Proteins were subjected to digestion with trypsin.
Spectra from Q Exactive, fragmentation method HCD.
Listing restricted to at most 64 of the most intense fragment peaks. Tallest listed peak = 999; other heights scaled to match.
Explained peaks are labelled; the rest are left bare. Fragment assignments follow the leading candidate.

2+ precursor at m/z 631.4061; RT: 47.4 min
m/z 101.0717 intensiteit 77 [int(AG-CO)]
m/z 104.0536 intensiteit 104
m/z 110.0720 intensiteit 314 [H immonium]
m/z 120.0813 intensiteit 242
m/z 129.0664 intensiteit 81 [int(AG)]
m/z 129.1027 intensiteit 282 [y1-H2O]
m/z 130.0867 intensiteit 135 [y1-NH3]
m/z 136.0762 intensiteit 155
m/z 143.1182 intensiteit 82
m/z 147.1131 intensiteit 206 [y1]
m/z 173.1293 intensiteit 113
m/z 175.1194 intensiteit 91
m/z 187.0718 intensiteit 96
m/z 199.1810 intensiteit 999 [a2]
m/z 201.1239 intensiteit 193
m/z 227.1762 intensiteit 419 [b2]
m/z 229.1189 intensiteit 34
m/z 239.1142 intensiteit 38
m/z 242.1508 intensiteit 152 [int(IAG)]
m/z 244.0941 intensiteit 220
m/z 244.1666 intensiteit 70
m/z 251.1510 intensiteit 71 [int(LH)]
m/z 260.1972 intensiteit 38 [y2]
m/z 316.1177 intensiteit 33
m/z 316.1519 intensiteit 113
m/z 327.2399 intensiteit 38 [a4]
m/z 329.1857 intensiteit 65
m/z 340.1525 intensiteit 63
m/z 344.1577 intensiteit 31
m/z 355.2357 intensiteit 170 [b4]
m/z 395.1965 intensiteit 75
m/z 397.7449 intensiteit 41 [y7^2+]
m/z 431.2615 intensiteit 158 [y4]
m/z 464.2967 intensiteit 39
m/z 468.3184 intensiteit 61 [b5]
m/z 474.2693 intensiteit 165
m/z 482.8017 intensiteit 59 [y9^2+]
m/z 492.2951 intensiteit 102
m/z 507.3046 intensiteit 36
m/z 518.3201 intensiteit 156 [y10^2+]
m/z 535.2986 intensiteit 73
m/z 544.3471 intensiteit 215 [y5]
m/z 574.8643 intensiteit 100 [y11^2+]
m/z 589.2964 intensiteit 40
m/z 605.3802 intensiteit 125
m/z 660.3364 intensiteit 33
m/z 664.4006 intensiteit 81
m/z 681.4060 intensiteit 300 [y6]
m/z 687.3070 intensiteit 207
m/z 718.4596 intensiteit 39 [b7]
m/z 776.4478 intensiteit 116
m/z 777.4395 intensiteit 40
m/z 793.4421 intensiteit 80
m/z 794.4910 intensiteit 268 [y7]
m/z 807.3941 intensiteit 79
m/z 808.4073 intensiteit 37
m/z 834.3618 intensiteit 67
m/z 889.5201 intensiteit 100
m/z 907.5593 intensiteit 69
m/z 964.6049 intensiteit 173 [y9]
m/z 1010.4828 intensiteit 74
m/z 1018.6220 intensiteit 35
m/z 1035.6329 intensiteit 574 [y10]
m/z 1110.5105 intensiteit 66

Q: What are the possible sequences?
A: IIAGILHLGNIK (confidence 99%)